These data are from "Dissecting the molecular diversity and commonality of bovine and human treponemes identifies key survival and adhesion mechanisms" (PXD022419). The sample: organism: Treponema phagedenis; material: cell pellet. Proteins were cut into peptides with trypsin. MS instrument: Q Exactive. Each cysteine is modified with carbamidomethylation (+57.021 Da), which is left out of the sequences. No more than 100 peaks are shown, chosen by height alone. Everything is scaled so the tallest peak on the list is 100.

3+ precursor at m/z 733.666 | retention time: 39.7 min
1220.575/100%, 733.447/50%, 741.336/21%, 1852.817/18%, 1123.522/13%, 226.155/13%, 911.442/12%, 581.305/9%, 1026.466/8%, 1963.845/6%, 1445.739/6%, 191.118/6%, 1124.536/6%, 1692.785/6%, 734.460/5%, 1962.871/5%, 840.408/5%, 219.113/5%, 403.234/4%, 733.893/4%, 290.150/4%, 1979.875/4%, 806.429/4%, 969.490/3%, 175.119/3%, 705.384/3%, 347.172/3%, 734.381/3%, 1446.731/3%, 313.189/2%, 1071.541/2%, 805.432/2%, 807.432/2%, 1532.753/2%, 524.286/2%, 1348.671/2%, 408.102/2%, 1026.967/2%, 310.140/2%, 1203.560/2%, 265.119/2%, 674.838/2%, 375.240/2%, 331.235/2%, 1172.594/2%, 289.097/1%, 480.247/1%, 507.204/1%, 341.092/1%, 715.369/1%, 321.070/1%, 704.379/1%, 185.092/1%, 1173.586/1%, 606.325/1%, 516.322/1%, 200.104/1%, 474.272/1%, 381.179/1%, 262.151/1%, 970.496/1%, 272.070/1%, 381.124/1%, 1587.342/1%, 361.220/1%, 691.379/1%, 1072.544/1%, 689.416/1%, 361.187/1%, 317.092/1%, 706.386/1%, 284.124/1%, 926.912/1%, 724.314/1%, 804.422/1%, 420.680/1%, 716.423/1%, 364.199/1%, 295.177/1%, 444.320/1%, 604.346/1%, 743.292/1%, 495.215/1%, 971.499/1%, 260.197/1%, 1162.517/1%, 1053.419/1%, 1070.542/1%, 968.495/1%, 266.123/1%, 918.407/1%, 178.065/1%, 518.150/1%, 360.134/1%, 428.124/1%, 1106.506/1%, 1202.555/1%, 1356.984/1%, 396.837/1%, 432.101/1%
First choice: FAQCCSPKPPDAVCGYVSR
Posterior probability: 0.99
Modified residues: only the fixed ones; Calculated mass: 2197.9707 Da; Explained intensity: 65%; Residues whose order the peaks leave open: F1-A2, S6-P7
Interpreted peaks:
y11 1220.575
y6 741.336
y16 1852.817
y10 1123.522
internal-PK 226.155
y8 911.442
y5 581.305
y9 1026.466
y17-NH3 1963.845
a2 191.118
y15 1692.785
y17-H2O 1962.871
y7 840.408
b2 219.113
y1 175.119
b3 347.172
internal-SPK 313.189
y14 1532.753
y4 524.286
y12 1348.671
internal-CCS 408.102
internal-PPD 310.140
y12 2+ 674.838
internal-QC 289.097
internal-PPDAV 480.247
b4 507.204
internal-CC 321.070
internal-SP 185.092
internal-PKPPDA 606.325
internal-AQ 200.104
internal-PPDA 381.179
y2 262.151
internal-CGY 381.124
y3 361.220
internal-PDA 284.124
y16 2+ 926.912
y6-NH3 724.314
internal-SPK-H2O 295.177
y16-NH3 2+ 918.407
internal-AQC 360.134
y11-H2O 1202.555